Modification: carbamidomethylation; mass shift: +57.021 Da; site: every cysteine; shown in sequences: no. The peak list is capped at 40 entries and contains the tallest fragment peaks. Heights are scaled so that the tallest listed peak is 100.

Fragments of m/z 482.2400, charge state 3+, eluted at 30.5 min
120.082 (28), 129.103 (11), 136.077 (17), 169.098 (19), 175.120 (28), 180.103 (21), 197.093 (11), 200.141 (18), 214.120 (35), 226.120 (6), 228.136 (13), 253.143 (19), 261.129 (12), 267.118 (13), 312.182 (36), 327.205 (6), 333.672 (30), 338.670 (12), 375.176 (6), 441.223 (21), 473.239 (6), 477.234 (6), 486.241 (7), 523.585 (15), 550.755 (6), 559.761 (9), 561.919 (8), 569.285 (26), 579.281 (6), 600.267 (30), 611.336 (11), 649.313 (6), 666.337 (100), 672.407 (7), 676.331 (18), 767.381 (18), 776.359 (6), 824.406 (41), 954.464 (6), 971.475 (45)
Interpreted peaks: {"175.120": "y1", "312.182": "y2", "441.223": "y3", "569.285": "y4", "666.337": "y5", "333.672": "y5^2", "767.381": "y6", "824.406": "y7", "971.475": "y8", "486.241": "y8^2", "559.761": "y9^2", "214.120": "b2", "327.205": "b3", "649.313": "y5-NH3", "477.234": "y8-H2O^2", "550.755": "y9-H2O^2", "197.093": "b2-NH3", "200.141": "int(NI-CO)", "226.120": "int(PQ)", "228.136": "int(NI)", "261.129": "int(IM[Oxidation])", "120.082": "imm(F)"}
What it could be:
#1 VNIM[Oxidation]FGTPQEHR 0.99
Modifications: oxidation on M4
Cleavages seen: 10 of 11
Protein match: Nuclear receptor coactivator 5 (NCOA5, Q9HCD5)
Species: Homo sapiens
Neutral mass: 1443.698 Da
Order not shown by the fragments: V1-N2

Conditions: Sampled organism(s): Homo sapiens. Fragmentation method: HCD.